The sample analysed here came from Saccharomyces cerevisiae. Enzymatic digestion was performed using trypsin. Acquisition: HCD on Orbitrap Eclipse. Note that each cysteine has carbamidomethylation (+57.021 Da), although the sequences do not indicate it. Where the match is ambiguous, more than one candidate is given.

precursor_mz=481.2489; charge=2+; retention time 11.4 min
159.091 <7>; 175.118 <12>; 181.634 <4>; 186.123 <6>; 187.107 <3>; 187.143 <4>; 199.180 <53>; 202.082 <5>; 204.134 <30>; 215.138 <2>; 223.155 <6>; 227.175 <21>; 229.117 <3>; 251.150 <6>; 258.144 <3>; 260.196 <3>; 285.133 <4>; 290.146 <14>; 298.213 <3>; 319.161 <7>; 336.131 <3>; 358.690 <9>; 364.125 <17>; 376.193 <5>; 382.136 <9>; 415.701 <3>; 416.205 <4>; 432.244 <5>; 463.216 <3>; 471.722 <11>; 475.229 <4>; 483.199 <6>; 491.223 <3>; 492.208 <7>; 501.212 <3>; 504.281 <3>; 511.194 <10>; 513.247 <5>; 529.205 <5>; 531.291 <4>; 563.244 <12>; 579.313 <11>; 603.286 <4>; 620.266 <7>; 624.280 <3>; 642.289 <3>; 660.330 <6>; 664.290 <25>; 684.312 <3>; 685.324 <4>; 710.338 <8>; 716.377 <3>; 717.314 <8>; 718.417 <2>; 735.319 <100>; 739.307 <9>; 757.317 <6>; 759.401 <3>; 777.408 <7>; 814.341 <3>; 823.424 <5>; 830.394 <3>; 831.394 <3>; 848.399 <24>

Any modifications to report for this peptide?
Modifications to report: none.

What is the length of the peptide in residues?
9 residues long.

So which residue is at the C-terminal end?
It is arginine (R).

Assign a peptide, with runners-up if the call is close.
ILATASDDR (prob. 0.99)

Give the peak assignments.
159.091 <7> [?]; 175.118 <12> [y_1]; 181.634 <4> [?]; 186.123 <6> [?]; 187.107 <3> [?]; 187.143 <4> [?]; 199.180 <53> [a_2]; 202.082 <5> [?]; 204.134 <30> [?]; 215.138 <2> [?]; 223.155 <6> [?]; 227.175 <21> [b_2]; 229.117 <3> [?]; 251.150 <6> [?]; 258.144 <3> [?]; 260.196 <3> [?]; 285.133 <4> [?]; 290.146 <14> [y_2]; 298.213 <3> [b_3]; 319.161 <7> [?]; 336.131 <3> [?]; 358.690 <9> [?]; 364.125 <17> [?]; 376.193 <5> [?]; 382.136 <9> [?]; 415.701 <3> [y_8-H2O²⁺]; 416.205 <4> [?]; 432.244 <5> [?]; 463.216 <3> [?]; 471.722 <11> [?]; 475.229 <4> [?]; 483.199 <6> [?]; 491.223 <3> [?]; 492.208 <7> [y_4]; 501.212 <3> [?]; 504.281 <3> [?]; 511.194 <10> [?]; 513.247 <5> [?]; 529.205 <5> [?]; 531.291 <4> [?]; 563.244 <12> [y_5]; 579.313 <11> [?]; 603.286 <4> [?]; 620.266 <7> [?]; 624.280 <3> [?]; 642.289 <3> [?]; 660.330 <6> [?]; 664.290 <25> [y_6]; 684.312 <3> [?]; 685.324 <4> [?]; 710.338 <8> [?]; 716.377 <3> [?]; 717.314 <8> [y_7-H2O]; 718.417 <2> [?]; 735.319 <100> [y_7]; 739.307 <9> [?]; 757.317 <6> [?]; 759.401 <3> [?]; 777.408 <7> [?]; 814.341 <3> [?]; 823.424 <5> [?]; 830.394 <3> [y_8-H2O]; 831.394 <3> [y_8-NH3]; 848.399 <24> [y_8]
Apparently also in the isolation window: EDHFIDGK [z=2] - y_2 204.134, y_3 319.161, b_3 382.136, y_4 432.244, b_4 529.205, y_5 579.313, b_5 642.289, y_6 716.377, b_6 757.317, b_7 814.341